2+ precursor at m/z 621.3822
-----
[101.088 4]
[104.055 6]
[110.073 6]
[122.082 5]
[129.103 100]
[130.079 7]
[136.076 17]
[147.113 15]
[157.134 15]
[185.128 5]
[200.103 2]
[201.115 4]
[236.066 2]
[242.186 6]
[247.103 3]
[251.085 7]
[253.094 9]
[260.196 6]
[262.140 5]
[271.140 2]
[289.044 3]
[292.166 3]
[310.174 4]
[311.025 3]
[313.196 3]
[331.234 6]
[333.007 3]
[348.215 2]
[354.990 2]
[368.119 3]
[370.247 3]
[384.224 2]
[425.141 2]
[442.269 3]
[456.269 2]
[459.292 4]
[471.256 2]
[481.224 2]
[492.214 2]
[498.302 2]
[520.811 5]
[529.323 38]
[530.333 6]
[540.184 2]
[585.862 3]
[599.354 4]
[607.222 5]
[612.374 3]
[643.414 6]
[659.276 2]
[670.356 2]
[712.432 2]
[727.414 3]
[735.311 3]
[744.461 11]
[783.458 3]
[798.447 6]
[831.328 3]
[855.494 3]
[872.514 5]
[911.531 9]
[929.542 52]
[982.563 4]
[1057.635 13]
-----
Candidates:
1) AIKGQTLAQALK (confidence 50%)
2) ALKGQTLAQALK (confidence 50%)
Peaks accounted for (best match): y1 (147.113) | y2 (260.196) | y3 (331.234) | y4 (459.292) | y5 (530.333) | y6 (643.414) | y7 (744.461) | y8 (872.514) | y9 (929.542) | y10 (1057.635) | y10++ (529.323) | y11++ (585.862) | b2 (185.128) | b4 (370.247) | b5 (498.302) | b6 (599.354) | b7 (712.432) | b9 (911.531) | b9++ (456.269) | b10 (982.563) | y1-H2O (129.103) | y2-H2O (242.186) | y4-NH3 (442.269) | y8-NH3 (855.494) | y10-NH3++ (520.811) | a2 (157.134) | prec-H2O++ (612.374) | int. AQ (200.103) | int. AQA (271.140) | int. LAQA (384.224)

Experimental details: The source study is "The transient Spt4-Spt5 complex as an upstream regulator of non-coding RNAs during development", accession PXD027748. Organism: Paramecium tetraurelia. The study examines the role of the Spt4-Spt5 elongation complex in germline non-coding transcription during meiosis in Paramecium tetraurelia. Cells expressing 3xFLAG-tagged Spt4mB or Spt5m, and control cells, were harvested at the start of the sexual cycle, and anti-FLAG pull-downs were analysed by mass spectrometry to identify interacting proteins. Recorded for this sample: material: whole-cell extract; time: beginning of sexual cycle (meiosis); medium: WGP medium, then starved; extract: anti-FLAG immunoprecipitate. Cleaved with trypsin. Spectra were acquired on Q Exactive.